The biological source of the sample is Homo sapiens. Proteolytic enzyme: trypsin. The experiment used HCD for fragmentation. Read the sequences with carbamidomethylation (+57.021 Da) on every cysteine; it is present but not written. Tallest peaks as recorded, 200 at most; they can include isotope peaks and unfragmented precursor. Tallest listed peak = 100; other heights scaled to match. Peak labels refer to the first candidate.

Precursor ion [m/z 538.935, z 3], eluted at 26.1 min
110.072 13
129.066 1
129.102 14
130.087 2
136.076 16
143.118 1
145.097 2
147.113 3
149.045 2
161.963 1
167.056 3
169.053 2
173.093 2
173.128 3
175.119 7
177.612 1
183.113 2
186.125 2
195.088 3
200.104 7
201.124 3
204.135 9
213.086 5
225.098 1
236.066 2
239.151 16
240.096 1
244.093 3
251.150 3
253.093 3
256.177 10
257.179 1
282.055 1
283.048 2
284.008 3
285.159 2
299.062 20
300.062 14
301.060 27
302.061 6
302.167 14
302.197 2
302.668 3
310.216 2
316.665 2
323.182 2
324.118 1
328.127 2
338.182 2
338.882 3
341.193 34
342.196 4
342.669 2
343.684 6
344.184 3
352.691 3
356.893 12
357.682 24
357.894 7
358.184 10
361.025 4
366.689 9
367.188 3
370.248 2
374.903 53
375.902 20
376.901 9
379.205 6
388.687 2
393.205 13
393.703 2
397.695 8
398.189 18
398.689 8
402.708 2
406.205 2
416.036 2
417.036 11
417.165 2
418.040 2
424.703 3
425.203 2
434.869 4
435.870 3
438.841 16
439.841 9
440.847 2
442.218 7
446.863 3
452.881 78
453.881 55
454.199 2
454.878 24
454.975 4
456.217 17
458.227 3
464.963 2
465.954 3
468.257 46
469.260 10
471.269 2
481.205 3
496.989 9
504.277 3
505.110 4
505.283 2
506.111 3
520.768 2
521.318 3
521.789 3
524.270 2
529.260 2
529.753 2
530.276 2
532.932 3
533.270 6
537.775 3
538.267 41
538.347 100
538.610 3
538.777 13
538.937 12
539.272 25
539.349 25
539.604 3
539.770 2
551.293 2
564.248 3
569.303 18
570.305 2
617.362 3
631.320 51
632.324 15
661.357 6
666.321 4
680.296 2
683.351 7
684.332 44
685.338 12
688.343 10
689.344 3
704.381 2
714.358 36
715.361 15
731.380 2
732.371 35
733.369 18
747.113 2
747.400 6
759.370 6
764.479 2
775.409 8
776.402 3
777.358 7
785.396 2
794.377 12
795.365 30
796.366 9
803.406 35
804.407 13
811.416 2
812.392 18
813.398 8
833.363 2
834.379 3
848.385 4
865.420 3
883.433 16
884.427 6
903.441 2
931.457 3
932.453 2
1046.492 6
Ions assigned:
- 110.072: immonium H
- 129.102: y1-H2O
- 130.087: y1-NH3
- 136.076: immonium Y
- 145.097: int. TA-CO
- 147.113: y1
- 173.093: int. TA
- 186.125: y2-H2O
- 195.088: int. HG
- 200.104: int. AQ
- 204.135: y2
- 213.086: int. PD
- 225.098: int. DH-CO
- 239.151: b2-NH3
- 244.093: int. QN(deam)
- 253.093: int. DH
- 256.177: b2
- 257.179: b2 iso1
- 285.159: y5^2
- 323.182: y3-H2O
- 341.193: y3
- 342.196: y3 iso1
- 342.669: y6^2
- 357.682: b6-H2O^2
- 358.184: b6-H2O^2 iso1
- 366.689: b6^2
- 367.188: b6^2 iso1
- 393.205: b7-H2O^2
- 393.703: b7-H2O^2 iso1
- 397.695: y7-H2O^2
- 398.189: y7-NH3^2
- 398.689: y7-NH3^2 iso1
- 442.218: y8^2
- 453.881: y12^3
- 456.217: y4
- 468.257: b4
- 469.260: b4 iso1
- 481.205: int. N(deam)LDH
- 532.932: parent-H2O^3
- 538.937: parent^3
- 551.293: y5-H2O
- 569.303: y5
- 570.305: y5 iso1
- 631.320: b5
- 632.324: b5 iso1
- 666.321: y6-H2O
- 684.332: y6
- 685.338: y6 iso1
- 714.358: b6-H2O
- 715.361: b6-H2O iso1
- 732.371: b6
- 733.369: b6 iso1
- 775.409: a7
- 785.396: b7-H2O
- 794.377: y7-H2O
- 795.365: y7-NH3
- 796.366: y7-NH3 iso1
- 803.406: b7
- 804.407: b7 iso1
- 812.392: y7
- 813.398: y7 iso1
- 865.420: y8-H2O
- 883.433: y8
- 931.457: b8
- 932.453: b8 iso1
- 1046.492: b9
Matches:
1. VRPDYTAQN(deam)LDHGK [high]
Modified residues: deamidation on N9
Theoretical neutral mass: 1613.7798 Da
Share of listed intensity explained: 51%
Protein match: Small ribosomal subunit protein mS34 (MRPS34, P82930)
Location: 100-113
Taxon: Homo sapiens
Neutral mass: 1613.783 Da
Residues whose order the peaks leave open: V1-R2, P3-D4